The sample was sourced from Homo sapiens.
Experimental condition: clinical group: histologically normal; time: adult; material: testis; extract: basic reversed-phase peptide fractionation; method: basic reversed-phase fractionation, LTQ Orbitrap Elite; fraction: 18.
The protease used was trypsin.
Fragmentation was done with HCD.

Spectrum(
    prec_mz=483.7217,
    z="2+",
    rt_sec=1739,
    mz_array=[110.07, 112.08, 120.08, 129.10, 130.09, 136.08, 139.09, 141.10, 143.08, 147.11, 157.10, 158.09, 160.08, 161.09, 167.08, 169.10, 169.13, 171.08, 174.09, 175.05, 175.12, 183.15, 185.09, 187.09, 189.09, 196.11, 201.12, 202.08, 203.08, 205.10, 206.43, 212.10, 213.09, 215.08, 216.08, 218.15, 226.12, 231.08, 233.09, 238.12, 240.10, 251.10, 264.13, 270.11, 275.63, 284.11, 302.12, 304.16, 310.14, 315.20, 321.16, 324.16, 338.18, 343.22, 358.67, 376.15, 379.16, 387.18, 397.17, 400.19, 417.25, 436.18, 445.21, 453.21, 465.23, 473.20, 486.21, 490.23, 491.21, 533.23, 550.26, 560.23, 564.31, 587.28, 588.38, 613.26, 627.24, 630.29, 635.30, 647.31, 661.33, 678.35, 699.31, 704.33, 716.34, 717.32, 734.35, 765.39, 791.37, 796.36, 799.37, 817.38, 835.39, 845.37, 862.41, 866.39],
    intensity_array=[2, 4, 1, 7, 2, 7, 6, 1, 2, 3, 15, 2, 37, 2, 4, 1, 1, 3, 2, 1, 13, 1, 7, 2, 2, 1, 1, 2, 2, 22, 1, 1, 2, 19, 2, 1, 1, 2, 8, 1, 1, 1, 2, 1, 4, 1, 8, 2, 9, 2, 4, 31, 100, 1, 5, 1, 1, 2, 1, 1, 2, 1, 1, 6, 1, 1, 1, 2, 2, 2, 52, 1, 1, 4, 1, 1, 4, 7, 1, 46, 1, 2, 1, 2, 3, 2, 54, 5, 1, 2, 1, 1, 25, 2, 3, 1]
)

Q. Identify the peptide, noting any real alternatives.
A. MTSPPDYR
Probability: 99%

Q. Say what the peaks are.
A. immonium Y 136.08, int. SP-CO 157.10, y1-NH3 158.09, int. TS-CO 161.09, int. SP-H2O 167.08, int. TS-H2O 171.08, y1 175.12, int. SP 185.09, int. TS 189.09, a2 205.10, int. PD 213.09, b2-H2O 215.08, b2 233.09, y4^2 275.63, b3-H2O 302.12, int. PPD 310.14, y2-NH3 321.16, y5^2 324.16, y2 338.18, y6-H2O^2 358.67, int. PDY 376.15, int. SPPD 397.17, y3-NH3 436.18, y3 453.21, int. PPDY 473.20, y4-NH3 533.23, y4 550.26, y5-NH3 630.29, y5 647.31, y6-H2O 716.34, y6-NH3 717.32, y6 734.35, y7-H2O 817.38, y7 835.39

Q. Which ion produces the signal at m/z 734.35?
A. The ion at m/z 734.35 is y6, corresponding to the last 6 residues (SPPDYR), charge 1+.

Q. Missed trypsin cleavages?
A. No missed sites.

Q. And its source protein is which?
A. Transketolase-like protein 1 (TKTL1, P51854), residues 277 to 284.